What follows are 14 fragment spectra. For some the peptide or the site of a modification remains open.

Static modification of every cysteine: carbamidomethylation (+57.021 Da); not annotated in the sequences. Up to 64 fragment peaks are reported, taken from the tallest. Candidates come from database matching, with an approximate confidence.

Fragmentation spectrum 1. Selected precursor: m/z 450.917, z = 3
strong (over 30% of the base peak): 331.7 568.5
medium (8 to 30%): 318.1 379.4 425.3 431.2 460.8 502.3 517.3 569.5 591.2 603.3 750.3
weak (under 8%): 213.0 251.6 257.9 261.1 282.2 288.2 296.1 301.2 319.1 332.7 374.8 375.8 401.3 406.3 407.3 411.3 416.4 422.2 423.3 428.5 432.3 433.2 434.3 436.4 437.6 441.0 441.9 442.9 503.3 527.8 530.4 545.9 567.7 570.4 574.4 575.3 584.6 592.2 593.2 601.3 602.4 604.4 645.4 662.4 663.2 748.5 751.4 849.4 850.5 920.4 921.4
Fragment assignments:
261.1 y3
318.1 y4
431.2 y5
502.3 y6
251.6 y6(2+)
601.3 y7
374.8 y8(2+)
603.3 b6
750.3 b7
849.4 b8
425.3 b8(2+)
920.4 b9
460.8 b9(2+)
517.3 b10(2+)
545.9 b11(2+)
574.4 b12(2+)
432.3 y5+i
503.3 y6+i
602.4 y7+i
604.4 b6+i
751.4 b7+i
850.5 b8+i
921.4 b9+i
Best match: IVDFGAFVAIGGGK
P(correct): 99%
Close rivals: none
Mods: none
Observed mass: 1349.729 Da

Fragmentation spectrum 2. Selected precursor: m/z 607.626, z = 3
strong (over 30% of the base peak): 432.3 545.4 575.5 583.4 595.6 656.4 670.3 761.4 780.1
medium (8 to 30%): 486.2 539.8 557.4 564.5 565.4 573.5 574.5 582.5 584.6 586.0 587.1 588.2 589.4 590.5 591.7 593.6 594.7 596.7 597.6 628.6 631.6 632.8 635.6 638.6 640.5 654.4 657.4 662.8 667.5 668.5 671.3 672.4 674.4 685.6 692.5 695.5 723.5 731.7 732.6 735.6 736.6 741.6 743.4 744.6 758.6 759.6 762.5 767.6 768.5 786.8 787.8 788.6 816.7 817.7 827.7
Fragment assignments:
432.3 y3
545.4 y4
674.4 y5
761.4 y6
539.8 y9(2+)
583.4 y10(2+)
668.5 y12(2+)
557.4 b6
656.4 b7
743.4 b8
695.5 b14(2+)
574.5 b12(2+) or y10-18(2+)
759.6 b15(2+) or y14-18(2+)
762.5 y6+i
Best match: GEVAEAVSGM(ox)LSELQER
P(correct): 99%
Close rivals: none
Mods: oxidation on M10
Observed mass: 1819.856 Da

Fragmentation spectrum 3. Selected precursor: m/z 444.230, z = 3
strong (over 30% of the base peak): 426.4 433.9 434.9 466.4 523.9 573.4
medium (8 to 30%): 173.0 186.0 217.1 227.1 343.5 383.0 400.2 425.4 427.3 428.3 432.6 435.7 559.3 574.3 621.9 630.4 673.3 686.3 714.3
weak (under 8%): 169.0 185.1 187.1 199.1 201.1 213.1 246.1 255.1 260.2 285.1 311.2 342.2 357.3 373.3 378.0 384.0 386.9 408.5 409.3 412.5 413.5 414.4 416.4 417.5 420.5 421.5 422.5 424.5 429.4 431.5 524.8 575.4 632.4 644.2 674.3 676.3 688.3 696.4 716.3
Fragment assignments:
260.2 y2
373.3 y3
559.3 y5
688.3 y6
466.4 y8(2+)
523.9 y9(2+)
573.4 y10(2+)
630.4 y11(2+)
186.0 b2
285.1 b3
400.2 b4
426.4 y4-18
Best match: ANVDDKEDAILK
P(correct): 99%
Close rivals: none
Mods: none
Observed mass: 1329.668 Da

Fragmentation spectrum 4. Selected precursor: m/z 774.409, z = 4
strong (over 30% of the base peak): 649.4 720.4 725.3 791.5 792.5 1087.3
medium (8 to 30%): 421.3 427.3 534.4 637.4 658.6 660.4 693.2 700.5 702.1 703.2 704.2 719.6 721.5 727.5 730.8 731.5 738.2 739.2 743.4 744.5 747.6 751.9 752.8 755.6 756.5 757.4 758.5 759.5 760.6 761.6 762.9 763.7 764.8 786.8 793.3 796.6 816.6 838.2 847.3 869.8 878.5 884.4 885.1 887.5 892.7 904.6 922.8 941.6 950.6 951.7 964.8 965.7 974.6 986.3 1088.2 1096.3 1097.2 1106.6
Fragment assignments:
421.3 y3
534.4 y4
649.4 y5
720.4 y6
791.5 y7
904.6 y8
986.3 y18(2+)
796.6 b14(2+)
847.3 b15(2+)
1096.3 b20(2+)
427.3 b4-18
637.4 b6-18
950.6 b9-18
1087.3 b20-18(2+)
721.5 y6+i
792.5 y7+i
951.7 b9-18+i
Best match: ESIDPIEAIRPAWLTPTVNSIAADLM(ox)VR
P(correct): 90%
Close rivals: none
Mods: oxidation on M26
Observed mass: 3093.607 Da

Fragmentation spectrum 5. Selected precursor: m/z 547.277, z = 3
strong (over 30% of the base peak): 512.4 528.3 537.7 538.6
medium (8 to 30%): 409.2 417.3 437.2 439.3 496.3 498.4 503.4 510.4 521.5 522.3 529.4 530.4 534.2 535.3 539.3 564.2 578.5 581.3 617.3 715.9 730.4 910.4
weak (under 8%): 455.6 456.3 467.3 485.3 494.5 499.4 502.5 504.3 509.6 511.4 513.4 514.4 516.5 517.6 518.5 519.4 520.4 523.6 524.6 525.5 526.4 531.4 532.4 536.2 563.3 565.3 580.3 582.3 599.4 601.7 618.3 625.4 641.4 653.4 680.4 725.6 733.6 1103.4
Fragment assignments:
417.3 y3
617.3 y5
730.4 y6
521.5 y9(2+)
578.5 y10(2+)
485.3 b5
910.4 b9
512.4 b10(2+)
528.3 y4-18
467.3 b5-18
581.3 b6-18
503.4 b10-18(2+)
538.6 b11-18(2+)
618.3 y5+i
Best match: EANGLNPDVLAEIER
P(correct): 90%
Close rivals: none
Mods: none
Observed mass: 1638.809 Da

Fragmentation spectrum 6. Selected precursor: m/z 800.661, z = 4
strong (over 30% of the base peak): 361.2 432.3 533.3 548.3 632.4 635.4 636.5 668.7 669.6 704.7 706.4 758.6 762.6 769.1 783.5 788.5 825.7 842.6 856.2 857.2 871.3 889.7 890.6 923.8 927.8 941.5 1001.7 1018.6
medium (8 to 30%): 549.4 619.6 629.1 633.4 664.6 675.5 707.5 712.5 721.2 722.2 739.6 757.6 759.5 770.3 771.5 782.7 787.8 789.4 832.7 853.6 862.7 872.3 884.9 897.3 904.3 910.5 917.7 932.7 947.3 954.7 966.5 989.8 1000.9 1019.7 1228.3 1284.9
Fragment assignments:
548.3 y4
635.4 y5
706.4 y6
853.6 y7
910.5 y8
989.8 y18(2+)
739.6 b8
966.5 b10
842.6 b16(2+)
871.3 b17(2+)
927.8 b18(2+)
636.5 y5+i
707.5 y6+i
Best match: TPAALITALNQQGYQLGLFSSDGFASPLYR
P(correct): 90%
Close rivals: none
Mods: none
Observed mass: 3198.615 Da

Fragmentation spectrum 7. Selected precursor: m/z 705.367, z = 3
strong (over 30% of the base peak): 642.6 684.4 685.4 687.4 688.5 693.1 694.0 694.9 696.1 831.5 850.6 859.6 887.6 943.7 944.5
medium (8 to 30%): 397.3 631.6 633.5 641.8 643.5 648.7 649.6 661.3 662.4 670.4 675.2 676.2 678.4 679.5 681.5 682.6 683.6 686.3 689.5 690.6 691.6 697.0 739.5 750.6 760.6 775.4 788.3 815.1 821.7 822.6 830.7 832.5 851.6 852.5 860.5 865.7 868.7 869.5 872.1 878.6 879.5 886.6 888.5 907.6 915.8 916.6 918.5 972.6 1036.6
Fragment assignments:
684.4 y6
831.5 y7
918.5 y8
688.5 y12(2+)
859.6 y16(2+)
972.6 y18(2+)
397.3 b4
739.5 b8
852.5 b9
642.6 b13(2+)
878.6 b17(2+)
685.4 y6+i
832.5 y7+i
Best match: AVLLGGDILDTQSM(ox)PVELAR
P(correct): 90%
Close rivals: none
Mods: oxidation on M14
Observed mass: 2113.079 Da

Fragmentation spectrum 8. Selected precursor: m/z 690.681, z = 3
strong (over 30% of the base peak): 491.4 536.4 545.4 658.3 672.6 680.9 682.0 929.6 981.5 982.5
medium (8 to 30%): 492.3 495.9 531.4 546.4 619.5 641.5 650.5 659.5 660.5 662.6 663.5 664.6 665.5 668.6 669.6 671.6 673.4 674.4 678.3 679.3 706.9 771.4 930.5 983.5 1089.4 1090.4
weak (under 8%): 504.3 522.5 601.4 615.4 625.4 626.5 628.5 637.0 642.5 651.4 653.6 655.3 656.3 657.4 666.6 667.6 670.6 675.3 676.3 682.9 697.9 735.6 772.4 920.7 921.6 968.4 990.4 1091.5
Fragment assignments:
601.4 y4
658.3 y5
771.4 y6
981.5 y8
491.4 y8(2+)
929.6 y15(2+)
1089.4 b9
545.4 b9(2+)
650.5 b11(2+)
706.9 b12(2+)
735.6 b13(2+)
536.4 b9-18(2+)
772.4 y6+i
982.5 y8+i
1090.4 b9+i
Best match: LVEYHQM(ox)TAPLIGYYQK
P(correct): 90%
Close rivals: none
Mods: oxidation on M7
Observed mass: 2069.021 Da

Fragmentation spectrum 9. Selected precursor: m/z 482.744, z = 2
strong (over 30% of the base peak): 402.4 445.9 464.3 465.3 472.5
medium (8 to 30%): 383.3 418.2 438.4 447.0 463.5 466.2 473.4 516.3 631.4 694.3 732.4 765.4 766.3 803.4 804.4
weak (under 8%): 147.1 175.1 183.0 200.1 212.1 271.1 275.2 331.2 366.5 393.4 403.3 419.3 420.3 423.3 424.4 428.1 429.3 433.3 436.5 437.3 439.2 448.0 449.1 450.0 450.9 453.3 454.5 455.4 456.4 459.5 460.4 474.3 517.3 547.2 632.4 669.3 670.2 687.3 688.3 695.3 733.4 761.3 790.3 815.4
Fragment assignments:
175.1 y1
418.2 y3
694.3 y5
765.4 y6
383.3 y6(2+)
200.1 b2
271.1 b3
790.3 b7
438.4 y7-18(2+)
183.0 b2-17
419.3 y3+i
695.3 y5+i
766.3 y6+i
Best match: AQAFEKDR
P(correct): 99%
Close rivals: none
Mods: none
Observed mass: 963.473 Da

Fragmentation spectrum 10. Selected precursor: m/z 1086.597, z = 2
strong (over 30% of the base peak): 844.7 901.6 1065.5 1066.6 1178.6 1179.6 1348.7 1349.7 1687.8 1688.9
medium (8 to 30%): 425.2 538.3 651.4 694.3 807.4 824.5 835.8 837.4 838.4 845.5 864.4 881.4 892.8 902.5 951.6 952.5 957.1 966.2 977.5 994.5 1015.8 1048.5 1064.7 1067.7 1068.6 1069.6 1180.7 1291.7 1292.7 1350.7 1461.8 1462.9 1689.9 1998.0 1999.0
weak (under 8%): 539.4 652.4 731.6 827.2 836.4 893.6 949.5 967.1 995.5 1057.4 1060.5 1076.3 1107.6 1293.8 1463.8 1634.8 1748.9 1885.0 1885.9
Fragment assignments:
425.2 y3
538.3 y4
651.4 y5
837.4 y6
951.6 y7
1065.5 y8
1178.6 y9
1291.7 y10
1348.7 y11
1461.8 y12
731.6 y12(2+)
1687.8 y14
844.7 y14(2+)
901.6 y15(2+)
966.2 y16(2+)
1015.8 y17(2+)
824.5 b8
881.4 b9
994.5 b10
1107.6 b11
1634.8 b15
1885.0 b17
1998.0 b18
1048.5 y8-17
957.1 y16-18(2+)
694.3 b7-17
807.4 b8-17
864.4 b9-17
977.5 b10-17
539.4 y4+i
652.4 y5+i
838.4 y6+i
952.5 y7+i
995.5 b10+i
1066.6 y8+i
1179.6 y9+i
1292.7 y10+i
1349.7 y11+i
1462.9 y12+i
1688.9 y14+i
1885.9 b17+i
1999.0 b18+i
Best match: AAVENPELGLINNWLLHIR
P(correct): 99%
Close rivals: none
Mods: none
Observed mass: 2171.179 Da

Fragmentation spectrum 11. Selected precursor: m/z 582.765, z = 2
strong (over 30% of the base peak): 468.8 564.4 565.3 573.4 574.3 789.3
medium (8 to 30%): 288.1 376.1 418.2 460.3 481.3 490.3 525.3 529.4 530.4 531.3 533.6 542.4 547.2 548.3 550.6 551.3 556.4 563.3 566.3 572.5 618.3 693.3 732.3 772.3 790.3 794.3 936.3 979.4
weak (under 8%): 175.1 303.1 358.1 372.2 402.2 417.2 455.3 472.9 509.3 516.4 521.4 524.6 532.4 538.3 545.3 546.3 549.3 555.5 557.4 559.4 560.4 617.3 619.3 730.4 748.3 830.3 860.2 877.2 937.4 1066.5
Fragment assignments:
175.1 y1
288.1 y2
417.2 y3
531.3 y4
618.3 y5
732.3 y6
789.3 y7
936.3 y8
468.8 y8(2+)
525.3 y9(2+)
376.1 b3
547.2 b5
748.3 b7
877.2 b8
772.3 y7-17
358.1 b3-18
617.3 b6-17
730.4 b7-18
860.2 b8-17
573.4 parent-18(2+)
532.4 y4+i
548.3 b5+i
619.3 y5+i
790.3 y7+i
937.4 y8+i
Best match: DLM(ox)GNSNELR
P(correct): 99%
Close rivals: none
Mods: oxidation on M3
Observed mass: 1163.515 Da

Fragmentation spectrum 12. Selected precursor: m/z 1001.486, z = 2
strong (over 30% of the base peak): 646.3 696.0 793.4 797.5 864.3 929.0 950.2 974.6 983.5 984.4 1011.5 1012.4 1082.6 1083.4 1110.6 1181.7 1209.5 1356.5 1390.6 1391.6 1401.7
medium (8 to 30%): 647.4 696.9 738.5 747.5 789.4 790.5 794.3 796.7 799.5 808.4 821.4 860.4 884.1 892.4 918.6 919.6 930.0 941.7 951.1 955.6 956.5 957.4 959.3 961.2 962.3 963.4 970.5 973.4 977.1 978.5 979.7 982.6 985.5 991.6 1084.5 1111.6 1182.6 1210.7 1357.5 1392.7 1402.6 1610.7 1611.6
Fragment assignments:
646.3 y6
793.4 y7
864.3 y8
1011.5 y9
1110.6 y10
1181.7 y11
1401.7 y13
821.4 b7
892.4 b8
991.6 b9
1209.5 b11
1356.5 b12
973.4 b9-18
647.4 y6+i
794.3 y7+i
1012.4 y9+i
1111.6 y10+i
1182.6 y11+i
1210.7 b11+i
1357.5 b12+i
1402.6 y13+i
Best match: TEEQLGYAVFAFPMSVGR
P(correct): 90%
Close rivals: none
Mods: none
Observed mass: 2000.957 Da

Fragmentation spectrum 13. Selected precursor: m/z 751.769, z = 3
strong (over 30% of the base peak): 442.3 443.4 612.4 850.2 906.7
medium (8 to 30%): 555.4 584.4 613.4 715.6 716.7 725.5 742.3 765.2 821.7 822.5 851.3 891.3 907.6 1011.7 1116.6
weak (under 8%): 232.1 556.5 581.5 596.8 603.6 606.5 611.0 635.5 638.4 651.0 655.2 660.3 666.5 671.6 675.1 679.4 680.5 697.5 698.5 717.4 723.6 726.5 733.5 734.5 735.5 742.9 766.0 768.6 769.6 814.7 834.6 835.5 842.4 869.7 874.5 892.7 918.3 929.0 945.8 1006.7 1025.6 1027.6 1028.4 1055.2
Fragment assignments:
232.1 y2
442.3 y4
555.4 y5
612.4 y6
725.5 y7
584.4 b6
697.5 b7
768.6 b8
869.7 b9
1027.6 b11
606.5 b13(2+)
715.6 b15(2+)
765.2 b16(2+)
821.7 b17(2+)
850.2 b18(2+)
906.7 b19(2+)
1011.7 b21(2+)
1025.6 y10-17
443.4 y4+i
613.4 y6+i
1028.4 b11+i
Best match: AQALSLIATGTALAM(ox)VLGLPLGR
P(correct): 30%
Close rivals: AQALSLLATGTALAM(ox)VLGLPIGR (30%); AQALSLIATGTALAM(ox)VLGLPIGR (30%)
Observed mass: 2252.285 Da

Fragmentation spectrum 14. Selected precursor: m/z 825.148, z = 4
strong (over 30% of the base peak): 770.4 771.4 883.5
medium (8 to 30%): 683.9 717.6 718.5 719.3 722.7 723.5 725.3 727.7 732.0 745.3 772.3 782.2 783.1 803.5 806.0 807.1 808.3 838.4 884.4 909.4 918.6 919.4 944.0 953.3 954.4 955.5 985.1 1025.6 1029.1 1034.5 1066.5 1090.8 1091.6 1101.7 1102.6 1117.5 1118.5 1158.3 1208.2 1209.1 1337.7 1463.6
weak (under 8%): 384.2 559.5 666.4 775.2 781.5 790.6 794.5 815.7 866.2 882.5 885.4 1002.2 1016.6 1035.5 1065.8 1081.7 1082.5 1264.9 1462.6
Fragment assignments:
770.4 y6
883.5 y7
954.4 y8
1117.5 y9
559.5 y9(2+)
918.6 y15(2+)
1029.1 y26(3+)
384.2 b4
666.4 b12(2+)
1462.6 b13
732.0 b13(2+)
953.3 b17(2+)
1090.8 b19(2+)
1208.2 b21(2+)
1264.9 b22(2+)
1463.6 y12-17
944.0 b17-18(2+)
909.4 b16(2+) or y15-18(2+)
1025.6 b18-18(2+) or y17-18(2+)
1034.5 b18(2+) or y17(2+)
771.4 y6+i
884.4 y7+i
955.5 y8+i
1118.5 y9+i
Best match: NVAVFDTAFHQTMPEESYLYALPYSLYK
P(correct): 90%
Close rivals: none
Mods: none
Observed mass: 3296.563 Da

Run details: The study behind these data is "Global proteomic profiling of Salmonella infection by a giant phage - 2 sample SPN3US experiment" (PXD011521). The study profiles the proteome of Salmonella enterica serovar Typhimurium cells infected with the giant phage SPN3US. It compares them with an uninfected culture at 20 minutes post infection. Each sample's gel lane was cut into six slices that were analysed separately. Enzyme used for proteolysis: trypsin. Recorded on LTQ Orbitrap Velos. Fragment tolerance: 0.5 m/z.